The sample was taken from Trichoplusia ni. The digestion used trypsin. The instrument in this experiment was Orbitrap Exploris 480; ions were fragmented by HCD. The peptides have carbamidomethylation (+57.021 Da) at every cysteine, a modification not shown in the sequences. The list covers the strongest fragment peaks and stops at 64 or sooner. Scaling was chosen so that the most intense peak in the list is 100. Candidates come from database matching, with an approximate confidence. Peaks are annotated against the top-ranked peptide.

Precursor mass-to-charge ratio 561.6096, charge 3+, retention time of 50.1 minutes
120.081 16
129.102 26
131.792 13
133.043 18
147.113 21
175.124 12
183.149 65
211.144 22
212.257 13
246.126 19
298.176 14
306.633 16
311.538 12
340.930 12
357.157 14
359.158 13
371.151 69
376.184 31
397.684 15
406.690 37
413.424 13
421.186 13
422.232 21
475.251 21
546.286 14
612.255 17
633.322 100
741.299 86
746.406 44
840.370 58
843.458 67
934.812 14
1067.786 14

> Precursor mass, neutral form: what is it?
1681.807 Da, where the mass equals 3 times (m/z − 1.00728).

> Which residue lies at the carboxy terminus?
K, lysine.

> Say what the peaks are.
147.113 [y1 +K], 376.184 [y3 +ND], 475.251 [y4 +V], 546.286 [y5 +A], 633.322 [y6 +S], 746.406 [y7 +L], 843.458 [y8 +P], 422.232 [y8++], 612.255 [b5], 306.633 [b5++], 741.299 [b6 +E], 371.151 [b6++], 840.370 [b7 +V], 129.102 [y1-H2O], 359.158 [y3-NH3], 133.043 [a1], 246.126 [a2], 183.149 [internal PL-CO], 211.144 [internal PL], 298.176 [internal PLS]

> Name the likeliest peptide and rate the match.
CLSHNEVPLSAVNDK
ID confidence: 0.99

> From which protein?
Afadin isoform X1 (LOC113495058, A0A7E5VM85), residues 131 to 145.

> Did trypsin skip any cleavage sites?
There are none.